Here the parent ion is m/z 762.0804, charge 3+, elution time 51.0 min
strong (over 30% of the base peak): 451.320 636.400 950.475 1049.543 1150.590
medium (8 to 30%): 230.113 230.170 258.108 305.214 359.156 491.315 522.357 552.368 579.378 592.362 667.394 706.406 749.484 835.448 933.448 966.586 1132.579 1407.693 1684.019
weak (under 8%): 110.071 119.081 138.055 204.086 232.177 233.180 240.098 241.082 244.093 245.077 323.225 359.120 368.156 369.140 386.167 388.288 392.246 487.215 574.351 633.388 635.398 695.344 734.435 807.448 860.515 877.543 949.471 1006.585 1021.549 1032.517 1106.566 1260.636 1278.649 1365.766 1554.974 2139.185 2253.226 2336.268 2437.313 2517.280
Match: [TMTpro]-SVTNEDVTQEQLGGAK[TMTpro] (0.99)
Modified residues: a TMTpro tag on the N-terminus and a TMTpro tag on K16
Molecular formula: C84[13C]14H164N22[15N]4O35
Monoisotopic mass: 2283.2203 Da
Explained intensity: 82%
Source protein: Propionyl-CoA carboxylase beta chain, mitochondrial (Pccb, P07633)
Order not fixed by the main ion series: none
Peak labels: 950.475 is b6 | 636.400 is y4 | 1049.543 is b7 | 451.320 is y1 | 1150.590 is b8 | 749.484 is y5 | 579.378 is y3 | 835.448 is b5 | 1132.579 is b8-H2O | 491.315 is b2 | 706.406 is b4 | 1407.693 is b10 | 592.362 is b3 | 230.113 is internal TQ | 522.357 is y2 | 258.108 is internal QE | 305.214 is intact tag | 359.156 is internal TQE | 933.448 is b6-NH3 | 877.543 is y6 | 1006.585 is y7 | 1021.549 is a7 | 240.098 is internal QE-H2O | 392.246 is b1 | 1278.649 is b9 | 1260.636 is b9-H2O | 860.515 is y6-NH3 | 245.077 is internal ED | 807.448 is a5 | 368.156 is internal QEQ-H2O | 574.351 is b3-H2O | 386.167 is internal QEQ | 359.120 is internal NED | 244.093 is internal NE | 1032.517 is b7-NH3 | 487.215 is internal TQEQ

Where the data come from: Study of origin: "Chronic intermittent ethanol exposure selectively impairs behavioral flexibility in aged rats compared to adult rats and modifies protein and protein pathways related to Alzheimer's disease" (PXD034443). The sample was prepared from Rattus norvegicus. The sample: material: hippocampus; time: aged (70 weeks old at start); tmt mix: ethanol gavage and water gavage rats; fraction: 17. The peptides result from digestion with trypsin. Mass spectrometer used: Q Exactive HF.